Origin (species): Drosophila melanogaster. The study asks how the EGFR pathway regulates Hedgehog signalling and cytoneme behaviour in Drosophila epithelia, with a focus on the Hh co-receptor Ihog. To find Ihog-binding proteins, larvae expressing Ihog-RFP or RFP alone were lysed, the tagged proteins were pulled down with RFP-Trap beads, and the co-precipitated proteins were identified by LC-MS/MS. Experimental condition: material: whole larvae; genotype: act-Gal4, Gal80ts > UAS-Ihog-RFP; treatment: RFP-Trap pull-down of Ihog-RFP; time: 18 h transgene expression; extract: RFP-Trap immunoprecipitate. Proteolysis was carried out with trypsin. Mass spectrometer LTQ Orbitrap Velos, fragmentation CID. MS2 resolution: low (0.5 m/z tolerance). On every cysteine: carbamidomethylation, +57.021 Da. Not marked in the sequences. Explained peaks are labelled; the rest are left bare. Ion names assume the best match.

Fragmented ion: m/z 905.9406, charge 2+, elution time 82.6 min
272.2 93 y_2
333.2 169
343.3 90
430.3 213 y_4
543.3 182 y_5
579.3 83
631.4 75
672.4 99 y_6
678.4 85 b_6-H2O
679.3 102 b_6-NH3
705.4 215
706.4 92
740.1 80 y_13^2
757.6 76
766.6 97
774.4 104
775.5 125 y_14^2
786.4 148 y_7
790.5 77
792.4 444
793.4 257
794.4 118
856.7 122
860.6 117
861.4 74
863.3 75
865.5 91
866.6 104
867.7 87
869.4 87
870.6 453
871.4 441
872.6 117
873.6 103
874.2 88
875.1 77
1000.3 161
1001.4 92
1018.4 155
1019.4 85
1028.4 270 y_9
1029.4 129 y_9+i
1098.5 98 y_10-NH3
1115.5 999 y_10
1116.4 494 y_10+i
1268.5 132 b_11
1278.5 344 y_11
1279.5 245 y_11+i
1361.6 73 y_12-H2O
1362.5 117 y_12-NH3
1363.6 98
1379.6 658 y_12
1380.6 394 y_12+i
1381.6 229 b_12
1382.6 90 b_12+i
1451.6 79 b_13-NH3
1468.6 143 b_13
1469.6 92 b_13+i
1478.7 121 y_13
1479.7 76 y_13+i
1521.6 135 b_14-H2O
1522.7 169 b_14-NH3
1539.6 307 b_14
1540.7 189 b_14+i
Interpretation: NFAVTYSQNNELSAPR, confident
Modified residues: none
Formula: C78H119N23O27
Mass error: +1.1 ppm
Matched intensity: 60%
Cleavages seen: 12 of 15
Taxon: Drosophila melanogaster
Observed mass: 1809.867 Da
Stretches of unproven order: N1-F2, Q8-N9, P15-R16